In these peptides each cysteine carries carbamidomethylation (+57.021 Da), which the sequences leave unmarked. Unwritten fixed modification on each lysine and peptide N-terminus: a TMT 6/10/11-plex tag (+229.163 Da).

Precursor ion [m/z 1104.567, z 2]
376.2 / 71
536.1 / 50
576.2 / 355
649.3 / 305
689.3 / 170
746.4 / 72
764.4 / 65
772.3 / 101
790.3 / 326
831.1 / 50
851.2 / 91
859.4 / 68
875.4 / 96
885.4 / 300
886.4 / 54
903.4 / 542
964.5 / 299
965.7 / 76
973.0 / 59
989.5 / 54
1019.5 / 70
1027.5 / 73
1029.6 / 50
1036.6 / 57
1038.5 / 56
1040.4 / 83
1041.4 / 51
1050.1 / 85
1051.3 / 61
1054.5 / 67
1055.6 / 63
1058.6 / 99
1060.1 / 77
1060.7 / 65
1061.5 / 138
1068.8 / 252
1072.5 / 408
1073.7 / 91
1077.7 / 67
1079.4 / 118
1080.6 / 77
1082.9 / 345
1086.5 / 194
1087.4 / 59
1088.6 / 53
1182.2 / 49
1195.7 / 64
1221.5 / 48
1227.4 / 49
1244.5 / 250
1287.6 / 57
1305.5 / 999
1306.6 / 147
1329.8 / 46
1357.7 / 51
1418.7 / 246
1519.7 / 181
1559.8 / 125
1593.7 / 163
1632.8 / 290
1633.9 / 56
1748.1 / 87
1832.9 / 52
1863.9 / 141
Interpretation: CADLTLPEDISDLCK, probability 99%
Mods: only the fixed ones | Formula: C88[13C]8H160N20[15N]2O32S2 | Monoisotopic mass: 2207.1220 Da | Protein: TBC domain-containing protein kinase-like protein (Tbck, Q8BM85) | Residues whose order the peaks leave open: C1-D3, P7-E8, L13-C14
Assigned peaks: 376.2 -> y1; 576.2 -> b3; 649.3 -> y3; 689.3 -> b4; 746.4 -> y4-H2O; 764.4 -> y4; 772.3 -> b5-H2O; 790.3 -> b5; 851.2 -> y5; 875.4 -> a6; 885.4 -> b6-H2O; 903.4 -> b6; 964.5 -> y6; 965.7 -> y6 13C; 1061.5 -> y7-H2O; 1079.4 -> y7; 1244.5 -> b9; 1287.6 -> y9-H2O; 1305.5 -> y9; 1306.6 -> y9 13C; 1357.7 -> b10; 1418.7 -> y10; 1519.7 -> y11; 1559.8 -> b12; 1632.8 -> y12; 1633.9 -> y12 13C; 1832.9 -> b14

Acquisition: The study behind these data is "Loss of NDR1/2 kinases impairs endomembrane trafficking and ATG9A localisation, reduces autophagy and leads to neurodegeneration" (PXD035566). Sample organism: Mus musculus. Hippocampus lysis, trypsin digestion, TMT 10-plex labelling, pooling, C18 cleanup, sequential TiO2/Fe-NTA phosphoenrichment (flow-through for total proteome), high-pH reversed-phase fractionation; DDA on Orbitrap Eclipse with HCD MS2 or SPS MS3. Sample details: strain: C57BL/6J background; material: hippocampus; time: postnatal day 20; extract: total proteome (phospho-enrichment flow-through), high-pH reversed-phase fraction; tmt mix: 5 control and 5 Ndr1/2 double knockout hippocampi; fraction: high-pH fraction 4. Peptides were produced with trypsin as the protease. Run on Orbitrap Eclipse, fragmented with CID. Fragments were measured at unit resolution, so match them within 0.5 m/z.